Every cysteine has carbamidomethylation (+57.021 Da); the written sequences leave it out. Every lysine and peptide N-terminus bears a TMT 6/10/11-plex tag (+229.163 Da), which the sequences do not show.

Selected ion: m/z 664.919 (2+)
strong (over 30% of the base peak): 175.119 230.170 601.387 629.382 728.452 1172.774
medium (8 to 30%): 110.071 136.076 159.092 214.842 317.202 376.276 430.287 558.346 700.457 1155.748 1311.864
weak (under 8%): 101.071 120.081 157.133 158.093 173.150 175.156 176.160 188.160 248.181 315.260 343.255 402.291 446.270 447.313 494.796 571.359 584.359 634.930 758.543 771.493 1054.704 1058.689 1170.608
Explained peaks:
376.276,y1 +K
447.313,y2 +A
601.387,y4 +PG
700.457,y5 +V
771.493,y6 +A
317.202,b1 +S
430.287,b2 +L
558.346,b3 +Q
629.382,b4 +A
728.452,b5 +V
584.359,y4-NH3
402.291,a2
101.071,imm Q
230.170,cleaved tag
Best candidate: SLQAVPGAK (prob. 99%)
Formula: C54[13C]8H107N13[15N]2O16
Theoretical neutral mass: 1327.8229 Da
Share of listed intensity explained: 59%
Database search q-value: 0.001
From protein: Epiplakin (EPPK1, P58107)
Location: 1131-1139
Observed mass: 1327.823 Da

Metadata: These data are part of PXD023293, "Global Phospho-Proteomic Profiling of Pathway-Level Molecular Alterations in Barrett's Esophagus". Sample from Homo sapiens. Proteins were subjected to digestion with trypsin. Recorded on Q Exactive HF-X. Multiply charged fragments may be listed at their singly charged m/z, since the data were charge-deconvoluted.